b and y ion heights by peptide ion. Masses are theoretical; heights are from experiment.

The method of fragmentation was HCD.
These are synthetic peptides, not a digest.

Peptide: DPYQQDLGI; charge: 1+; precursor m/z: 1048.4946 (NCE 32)
(189.123 13) <y2>
(213.087 75) <b2>
(376.150 100) <b3>
(504.209 88) <b4>
(632.267 54) <b5>
(747.294 49) <b6>
(860.378 22) <b7>
(917.400 11) <b8>

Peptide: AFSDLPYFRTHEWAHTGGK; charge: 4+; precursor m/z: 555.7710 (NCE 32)
(147.113 15) <y1>
(204.134 4) <y2>
(219.113 21) <b2>
(261.156 8) <y3>
(306.145 4) <b3>
(362.203 14) <y4>
(499.262 12) <y5>
(562.943 61) <y14^3+>
(570.299 10) <y6>
(600.637 8) <y15^3+>
(640.318 3) <y11^2+>
(667.990 9) <y17^3+>
(668.328 13) <b11^2+>
(713.852 17) <y12^2+>
(756.379 12) <y7>
(795.384 23) <y13^2+>
(843.910 100) <y14^2+>
(885.421 6) <y8>
(900.452 10) <y15^2+>
(957.966 4) <y16^2+>
(980.460 2) <b16^2+>
(1001.482 3) <y17^2+>

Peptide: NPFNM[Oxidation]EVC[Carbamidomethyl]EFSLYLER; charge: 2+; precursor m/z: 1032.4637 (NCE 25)
(175.119 12) <y1>
(212.103 9) <b2>
(304.162 11) <y2>
(359.171 24) <b3>
(417.246 24) <y3>
(473.214 13) <b4>
(580.309 26) <y4>
(620.250 9) <b5>
(693.393 11) <y5>
(749.292 12) <b6>
(780.425 27) <y6>
(796.360 5) <y12^2+>
(848.361 19) <b7>
(853.382 9) <y13^2+>
(926.916 20) <y14^2+>
(927.493 19) <y7>
(975.442 100) <y15^2+>
(1008.391 3) <b8>
(1056.536 15) <y8>
(1137.434 5) <b9>
(1216.567 68) <y9>
(1284.502 6) <b10>
(1315.635 28) <y10>
(1444.678 23) <y11>
(1484.618 5) <b12>
(1591.713 20) <y12>
(1705.756 26) <y13>
(1852.824 3) <y14>
(1889.808 3) <b15>

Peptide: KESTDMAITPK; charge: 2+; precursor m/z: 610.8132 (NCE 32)
(147.113 14) <y1>
(244.166 100) <y2>
(258.145 10) <b2>
(345.213 29) <y3>
(382.168 1) <b7^2+>
(446.225 2) <b4>
(458.297 4) <y4>
(489.234 2) <b9^2+>
(529.334 4) <y5>
(561.251 7) <b5>
(660.375 10) <y6>
(692.292 4) <b6>
(763.329 14) <b7>
(775.402 5) <y7>
(876.413 18) <b8>
(963.482 39) <y9>
(977.461 22) <b9>
(1074.514 6) <b10>
(1092.524 28) <y10>

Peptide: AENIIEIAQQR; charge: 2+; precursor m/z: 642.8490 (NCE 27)
(175.119 4) <y1>
(201.087 14) <b2>
(303.178 6) <y2>
(315.130 53) <b3>
(428.214 34) <b4>
(431.236 14) <y3>
(485.788 1) <y8^2+>
(502.273 32) <y4>
(541.298 7) <b5>
(542.809 1) <y9^2+>
(615.357 30) <y5>
(670.341 7) <b6>
(744.400 80) <y6>
(783.425 2) <b7>
(854.462 2) <b8>
(857.484 100) <y7>
(970.568 12) <y8>
(982.520 1) <b9>
(1084.611 9) <y9>
(1110.579 1) <b10>

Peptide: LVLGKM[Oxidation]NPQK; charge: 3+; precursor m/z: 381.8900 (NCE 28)
(147.113 18) <y1>
(213.160 32) <b2>
(372.224 10) <y3>
(381.202 18) <y6^2+>
(409.713 47) <y7^2+>
(466.255 100) <y8^2+>
(515.789 18) <y9^2+>
(633.302 14) <y5>
(818.419 24) <y7>

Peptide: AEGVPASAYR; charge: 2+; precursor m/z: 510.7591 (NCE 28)
(175.119 1) <y1>
(201.087 14) <b2>
(258.108 24) <b3>
(332.674 14) <y6^2+>
(338.182 1) <y2>
(357.177 10) <b4>
(382.208 1) <y7^2+>
(409.219 1) <y3>
(454.230 1) <b5>
(496.251 2) <y4>
(567.289 2) <y5>
(664.341 100) <y6>
(763.410 1) <y7>
(820.431 12) <y8>

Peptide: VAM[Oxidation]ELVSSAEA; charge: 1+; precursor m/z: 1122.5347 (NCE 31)
(171.113 4) <b2>
(219.098 2) <y2>
(318.148 29) <b3>
(447.191 80) <b4>
(560.275 100) <b5>
(563.267 3) <y6>
(659.343 26) <b6>
(746.375 5) <b7>
(833.407 2) <b8>
(904.444 2) <b9>

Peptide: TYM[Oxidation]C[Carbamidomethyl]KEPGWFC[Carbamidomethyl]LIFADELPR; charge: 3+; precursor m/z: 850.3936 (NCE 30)
(175.119 3) <y1>
(265.118 6) <b2>
(272.172 18) <y2>
(385.256 12) <y3>
(412.154 4) <b3>
(424.219 3) <y7^2+>
(514.298 24) <y4>
(585.241 11) <b9^2+>
(629.325 21) <y5>
(658.776 6) <b10^2+>
(700.362 43) <y6>
(829.322 13) <b6>
(847.431 100) <y7>
(925.451 7) <y15^2+>
(960.515 42) <y8>
(1073.599 17) <y9>
(1169.475 6) <b9>
(1233.630 15) <y10>
(1316.544 6) <b10>
(1380.698 6) <y11>

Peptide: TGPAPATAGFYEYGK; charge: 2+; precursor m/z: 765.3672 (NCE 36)
(147.113 8) <y1>
(159.076 9) <b2>
(204.134 24) <y2>
(256.129 100) <b3>
(327.166 16) <b4>
(367.198 43) <y3>
(424.219 2) <b5>
(496.240 18) <y4>
(602.288 7) <y11^2+>
(637.806 1) <y12^2+>
(659.304 24) <y5>
(667.341 1) <b8>
(806.372 8) <y6>
(863.393 25) <y7>
(934.430 16) <y8>
(1035.478 20) <y9>
(1106.515 13) <y10>
(1203.568 30) <y11>
(1274.605 3) <y12>

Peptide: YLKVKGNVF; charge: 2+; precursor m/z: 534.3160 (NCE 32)
(166.086 49) <y1>
(265.155 14) <y2>
(277.155 25) <b2>
(396.242 25) <y7^2+>
(402.242 7) <b7^2+>
(405.250 4) <b3>
(451.777 11) <b8^2+>
(452.784 20) <y8^2+>
(504.318 17) <b4>
(564.314 30) <y5>
(632.413 3) <b5>
(663.382 41) <y6>
(689.434 3) <b6>
(791.477 100) <y7>
(803.477 13) <b7>
(902.546 11) <b8>
(904.561 14) <y8>

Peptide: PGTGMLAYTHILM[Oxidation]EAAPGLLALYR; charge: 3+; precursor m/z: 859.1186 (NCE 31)
(155.081 13) <b2>
(175.119 6) <y1>
(256.129 8) <b3>
(313.151 7) <b4>
(338.182 3) <y2>
(444.191 10) <b5>
(451.777 20) <y8^2+>
(487.295 3) <y9^2+>
(515.245 19) <b10^2+>
(522.303 8) <y4>
(557.275 9) <b6>
(571.787 9) <b11^2+>
(628.329 10) <b12^2+>
(635.388 8) <y5>
(701.846 16) <b13^2+>
(748.472 3) <y6>
(766.368 33) <b14^2+>
(791.376 3) <b8>
(801.886 30) <b15^2+>
(805.493 7) <y7>
(837.405 17) <b16^2+>
(842.466 5) <y15^2+>
(892.423 4) <b9>
(902.546 100) <y8>
(973.583 29) <y9>
(1010.040 7) <y18^2+>
(1029.482 9) <b10>
(1044.620 14) <y10>
(1066.582 8) <y19^2+>
(1119.587 4) <b22^2+>
(1142.566 6) <b11>
(1160.613 4) <y21^2+>
(1173.663 11) <y11>
(1211.137 5) <y22^2+>
(1239.648 6) <y23^2+>
(1320.698 9) <y12>
(1433.782 8) <y13>